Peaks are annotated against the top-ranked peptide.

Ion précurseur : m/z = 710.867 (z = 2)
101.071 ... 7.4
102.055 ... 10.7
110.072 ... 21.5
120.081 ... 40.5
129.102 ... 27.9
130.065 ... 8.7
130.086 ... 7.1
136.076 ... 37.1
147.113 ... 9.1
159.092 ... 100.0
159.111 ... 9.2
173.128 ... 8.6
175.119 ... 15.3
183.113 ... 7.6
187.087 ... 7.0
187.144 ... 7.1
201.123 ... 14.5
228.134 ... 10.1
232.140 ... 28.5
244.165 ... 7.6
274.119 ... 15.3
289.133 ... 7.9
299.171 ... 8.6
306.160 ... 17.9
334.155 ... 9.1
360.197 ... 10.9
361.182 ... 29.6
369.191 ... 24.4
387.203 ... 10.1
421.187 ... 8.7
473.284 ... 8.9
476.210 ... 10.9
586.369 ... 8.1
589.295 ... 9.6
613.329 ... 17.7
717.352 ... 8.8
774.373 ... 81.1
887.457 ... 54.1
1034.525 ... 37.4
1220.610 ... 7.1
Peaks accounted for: 175.119 -> y1; 232.140 -> y2; 361.182 -> y3; 476.210 -> y4; 589.295 -> y5; 717.352 -> y6; 774.373 -> y7; 887.457 -> y8; 1034.525 -> y9; 1220.610 -> y10; 201.123 -> b2; 387.203 -> b3; 183.113 -> b2-18; 369.191 -> b3-18; 173.128 -> a2; 274.119 -> int. SW; 299.171 -> int. LGQ; 306.160 -> int. WF-28; 334.155 -> int. WF; 421.187 -> int. SWF; 101.071 -> imm. Q; 102.055 -> imm. E; 120.081 -> imm. F; 159.092 -> imm. W
Assignment: LSWFLGQIDEGR
Conf.: firm
Lower-ranked matches: none
Elemental formula: C65H97N17O19; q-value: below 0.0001; Precursor neutral mass: 1419.719 Da

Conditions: Material from Drosophila melanogaster was analysed. For digestion, trypsin was used. For these measurements the instrument was Q Exactive and fragmentation was done by HCD.